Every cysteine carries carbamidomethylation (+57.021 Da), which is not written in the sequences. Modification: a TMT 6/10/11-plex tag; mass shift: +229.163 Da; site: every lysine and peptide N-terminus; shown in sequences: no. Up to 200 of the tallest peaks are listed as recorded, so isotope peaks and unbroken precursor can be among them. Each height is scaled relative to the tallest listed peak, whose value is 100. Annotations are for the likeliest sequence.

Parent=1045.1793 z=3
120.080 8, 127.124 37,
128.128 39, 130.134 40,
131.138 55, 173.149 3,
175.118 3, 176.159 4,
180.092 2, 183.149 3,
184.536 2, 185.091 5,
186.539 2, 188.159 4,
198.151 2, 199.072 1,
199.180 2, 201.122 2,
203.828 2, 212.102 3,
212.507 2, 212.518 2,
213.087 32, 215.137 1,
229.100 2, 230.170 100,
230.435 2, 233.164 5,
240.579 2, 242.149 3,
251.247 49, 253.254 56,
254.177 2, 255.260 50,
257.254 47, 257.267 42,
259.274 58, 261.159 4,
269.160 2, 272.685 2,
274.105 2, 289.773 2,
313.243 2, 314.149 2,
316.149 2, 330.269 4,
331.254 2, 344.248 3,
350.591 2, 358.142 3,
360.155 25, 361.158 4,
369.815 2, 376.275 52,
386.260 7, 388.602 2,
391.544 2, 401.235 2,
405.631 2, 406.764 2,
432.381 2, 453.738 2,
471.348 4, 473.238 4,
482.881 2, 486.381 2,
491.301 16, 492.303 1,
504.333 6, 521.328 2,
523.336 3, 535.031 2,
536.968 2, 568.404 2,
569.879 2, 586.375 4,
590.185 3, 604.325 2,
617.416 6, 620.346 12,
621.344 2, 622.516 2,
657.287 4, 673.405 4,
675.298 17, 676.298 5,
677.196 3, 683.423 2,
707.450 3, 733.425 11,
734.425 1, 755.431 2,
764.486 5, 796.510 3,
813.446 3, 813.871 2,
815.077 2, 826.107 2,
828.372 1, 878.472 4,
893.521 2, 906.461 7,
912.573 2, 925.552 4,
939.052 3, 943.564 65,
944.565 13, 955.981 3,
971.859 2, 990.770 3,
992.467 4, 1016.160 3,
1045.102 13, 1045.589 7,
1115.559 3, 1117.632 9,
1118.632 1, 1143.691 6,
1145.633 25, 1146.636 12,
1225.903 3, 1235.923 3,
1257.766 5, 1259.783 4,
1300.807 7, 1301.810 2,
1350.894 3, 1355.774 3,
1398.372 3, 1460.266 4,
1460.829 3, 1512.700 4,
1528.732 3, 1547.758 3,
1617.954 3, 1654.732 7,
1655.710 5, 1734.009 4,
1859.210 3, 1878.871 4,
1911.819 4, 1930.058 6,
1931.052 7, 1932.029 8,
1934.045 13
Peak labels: y1 +K 376.28; y2 +Q 504.33; y3 +L 617.42; y4 +F 764.49; y5 +E 893.52; b5 906.46; b5^2+ 453.74; b11 1654.73; y7-NH3 1117.63; a5 878.47; F immonium 120.08; whole tag 230.17; reporter 127.12; reporter 128.13; reporter 130.13; reporter 131.14; y7-NH3 isotope 1118.63
Candidate: RYPMEPMEEFDSEEIQEFLQK
How sure: 0.90
Not ruled out: none
Mods: only the fixed ones; Molecular formula: C134[13C]8H215N29[15N]2O44S2; Explained intensity: 30%; Cleavages seen: 7 of 20; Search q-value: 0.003; Residues the ladder does not order: R1-E5, P6-D11, S12-Q16

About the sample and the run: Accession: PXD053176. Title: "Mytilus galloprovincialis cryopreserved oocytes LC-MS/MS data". Sample source (organism): Mytilus galloprovincialis. Experimental condition: material: oocytes; multiplexed conditions: seawater control, DMSO 1.5 M, ethylene glycol 1.5 M, each cryoprotectant with flash freezing or monitored slow freezing; fraction: 5. The protease here was trypsin. Note that the instrument was LTQ Orbitrap Elite.